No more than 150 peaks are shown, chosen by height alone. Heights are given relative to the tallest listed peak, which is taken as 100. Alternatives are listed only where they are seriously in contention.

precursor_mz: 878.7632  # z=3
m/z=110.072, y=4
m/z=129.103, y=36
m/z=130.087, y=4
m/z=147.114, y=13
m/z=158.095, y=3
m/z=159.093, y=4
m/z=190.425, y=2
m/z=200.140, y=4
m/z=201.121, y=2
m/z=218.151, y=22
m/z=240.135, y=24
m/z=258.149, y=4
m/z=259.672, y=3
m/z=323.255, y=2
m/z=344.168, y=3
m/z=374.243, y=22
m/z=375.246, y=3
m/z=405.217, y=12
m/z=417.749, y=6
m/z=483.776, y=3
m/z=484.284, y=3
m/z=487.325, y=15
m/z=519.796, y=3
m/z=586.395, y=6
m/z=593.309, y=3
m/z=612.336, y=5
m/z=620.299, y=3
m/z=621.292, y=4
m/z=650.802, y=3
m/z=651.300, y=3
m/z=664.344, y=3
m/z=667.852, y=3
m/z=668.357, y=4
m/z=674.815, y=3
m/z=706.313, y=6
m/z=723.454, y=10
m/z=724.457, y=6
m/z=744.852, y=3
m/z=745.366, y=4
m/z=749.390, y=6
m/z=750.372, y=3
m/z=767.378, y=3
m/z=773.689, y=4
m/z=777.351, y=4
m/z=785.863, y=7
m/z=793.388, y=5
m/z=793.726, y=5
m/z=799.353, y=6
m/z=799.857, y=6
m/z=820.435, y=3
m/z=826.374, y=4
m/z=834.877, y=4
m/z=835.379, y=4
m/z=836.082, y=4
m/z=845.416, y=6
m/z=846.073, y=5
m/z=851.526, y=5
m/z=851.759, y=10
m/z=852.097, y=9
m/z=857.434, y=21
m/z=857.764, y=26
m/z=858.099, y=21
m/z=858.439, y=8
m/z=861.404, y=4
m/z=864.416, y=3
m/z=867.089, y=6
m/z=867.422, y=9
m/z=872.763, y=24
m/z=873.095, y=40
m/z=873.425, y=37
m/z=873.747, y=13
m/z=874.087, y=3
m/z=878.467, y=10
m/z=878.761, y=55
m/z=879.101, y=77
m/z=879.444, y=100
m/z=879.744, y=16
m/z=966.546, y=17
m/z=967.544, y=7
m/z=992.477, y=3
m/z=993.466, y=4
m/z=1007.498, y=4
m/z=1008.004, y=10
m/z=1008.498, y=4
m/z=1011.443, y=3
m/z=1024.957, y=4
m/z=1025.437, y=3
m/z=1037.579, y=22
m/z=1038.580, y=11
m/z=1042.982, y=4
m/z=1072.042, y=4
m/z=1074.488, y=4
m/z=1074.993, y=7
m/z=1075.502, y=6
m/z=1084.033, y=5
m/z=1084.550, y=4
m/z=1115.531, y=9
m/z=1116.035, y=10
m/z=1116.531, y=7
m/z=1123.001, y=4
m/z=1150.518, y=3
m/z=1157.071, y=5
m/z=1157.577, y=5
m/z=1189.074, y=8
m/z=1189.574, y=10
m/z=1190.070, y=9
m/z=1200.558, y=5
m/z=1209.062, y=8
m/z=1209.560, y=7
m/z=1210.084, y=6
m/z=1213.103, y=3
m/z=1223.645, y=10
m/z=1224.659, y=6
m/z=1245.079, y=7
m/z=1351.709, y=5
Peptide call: EKFSEKNESGM(+15.99)QWADQHVIGVAK (prob. 0.99)
Formula: C114H176N32O38S
Precursor mass error: +5.1 ppm
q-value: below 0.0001
From protein: Ferritin- like diiron domain protein (DEACI_0288, A0A8S0WDX7)
Protein's organism: Acididesulfobacillus acetoxydans
Neutral mass: 2633.268 Da
Order taken from the database: E1-K2, N7-E8, S9-M11, G20-V21
Peaks accounted for:
879.10 → prec 3+ M+1
878.76 → prec 3+
873.10 → prec-H2O 3+ M+1
873.43 → prec-H2O 3+ M+2
129.10 → y1-H2O
857.76 → prec-CH4SO 3+ M+1
872.76 → prec-H2O 3+
240.14 → b2-H2O
374.24 → y4
1037.58 → y10
218.15 → y2
857.43 → prec-CH4SO 3+
858.10 → prec-CH4SO 3+ M+2
966.55 → y9
487.33 → y5
147.11 → y1
405.22 → b3
1038.58 → y10 M+1
1189.57 → y21 2+ M+1
1008.00 → y18 2+ M+1
1223.65 → y11
1116.04 → y20 2+ M+1
723.45 → y7
1190.07 → y21 2+ M+2
1115.53 → y20 2+
1189.07 → y21 2+
858.44 → prec-CH4SO 3+ M+3
1209.06 → b21 2+
1116.53 → y20 2+ M+2
967.54 → y9 M+1
1074.99 → b18 2+ M+1
1209.56 → b21 2+ M+1
845.42 → b7-H2O
799.35 → b13 2+
1224.66 → y11 M+1
586.40 → y6
749.39 → b6
799.86 → b13 2+ M+1
417.75 → y8-NH3 2+
706.31 → b12 2+
724.46 → y7 M+1
1075.50 → b18 2+ M+2
1157.58 → y21-CH4SO 2+ M+1
612.34 → y11 2+
1200.56 → b21-NH3 2+
1351.71 → y12
851.53 → y8
1157.07 → y21-CH4SO 2+
130.09 → y1-NH3
1007.50 → y18 2+
1008.50 → y18 2+ M+2
1024.96 → b17 2+
668.36 → y12-NH3 2+ M+1
826.37 → b14-NH3 2+
159.09 → Imm-W
621.29 → b5
258.15 → b2
200.14 → y2-H2O
835.38 → b14 2+ M+1
110.07 → Imm-H
834.88 → b14 2+
1074.49 → b18 2+
1072.04 → y19 2+
667.85 → y12-NH3 2+
483.78 → y9 2+
992.48 → b8
1150.52 → b20-H2O 2+
375.25 → y4 M+1
201.12 → y2-NH3

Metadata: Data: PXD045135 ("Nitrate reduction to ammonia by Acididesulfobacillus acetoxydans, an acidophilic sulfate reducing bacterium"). Species of origin: Acididesulfobacillus acetoxydans. Sample details: strain: DSM 29876; material: cells; medium: anoxic basal medium with glycerol and yeast extract; time: mid-exponential phase; treatment: sulfate as electron acceptor (20 mM sulfate). Cleavage enzyme: trypsin. Fragmentation: HCD; instrument: Orbitrap Exploris 480.